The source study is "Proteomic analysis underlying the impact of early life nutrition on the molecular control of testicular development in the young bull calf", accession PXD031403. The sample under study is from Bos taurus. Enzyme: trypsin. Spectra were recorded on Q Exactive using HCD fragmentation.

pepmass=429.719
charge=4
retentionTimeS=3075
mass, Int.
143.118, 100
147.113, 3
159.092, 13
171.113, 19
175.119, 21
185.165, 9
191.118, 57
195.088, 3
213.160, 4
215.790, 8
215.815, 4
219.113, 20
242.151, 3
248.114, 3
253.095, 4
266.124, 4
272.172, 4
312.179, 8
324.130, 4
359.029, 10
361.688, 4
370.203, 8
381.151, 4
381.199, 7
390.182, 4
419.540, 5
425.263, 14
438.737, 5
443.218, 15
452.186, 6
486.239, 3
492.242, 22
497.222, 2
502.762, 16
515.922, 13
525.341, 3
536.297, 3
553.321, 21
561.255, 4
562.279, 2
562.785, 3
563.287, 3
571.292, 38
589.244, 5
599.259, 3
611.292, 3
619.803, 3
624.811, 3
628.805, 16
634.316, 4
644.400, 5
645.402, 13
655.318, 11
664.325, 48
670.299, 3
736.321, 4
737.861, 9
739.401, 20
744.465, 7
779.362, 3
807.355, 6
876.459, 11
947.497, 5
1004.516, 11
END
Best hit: GIAFADHGAHWQLHR
Estimated probability: 0.99
Mods: none; Calculated mass: 1714.8441 Da; Matched intensity: 82%; Backbone bonds with an ion: 13 of 14; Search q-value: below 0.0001
Assignments: 143.118 [a2], 191.118 [int AF-CO], 664.325 [y11++], 571.292 [y9++], 492.242 [y12+++], 175.119 [y1], 553.321 [y4], 739.401 [y5], 219.113 [int AF], 171.113 [b2], 628.805 [y10++], 502.762 [y8++], 443.218 [y11+++], 425.263 [y3], 159.092 [immonium W], 515.922 [y13+++], 655.318 [y11-H2O++], 876.459 [y6], 1004.516 [y8], 737.861 [y12++], 312.179 [y2], 370.203 [y5++], 381.199 [y9+++], 419.540 [y10+++], 947.497 [y7], 438.737 [y6++], 324.130 [int ADH], 361.688 [y5-NH3++], 253.095 [int DH], 266.124 [int HGA], 381.151 [int ADHG], 195.088 [int HG], 563.287 [y9-NH3++ isotope], 619.803 [y10-H2O++], 536.297 [y4-NH3], 562.785 [y9-NH3++], 242.151 [b3]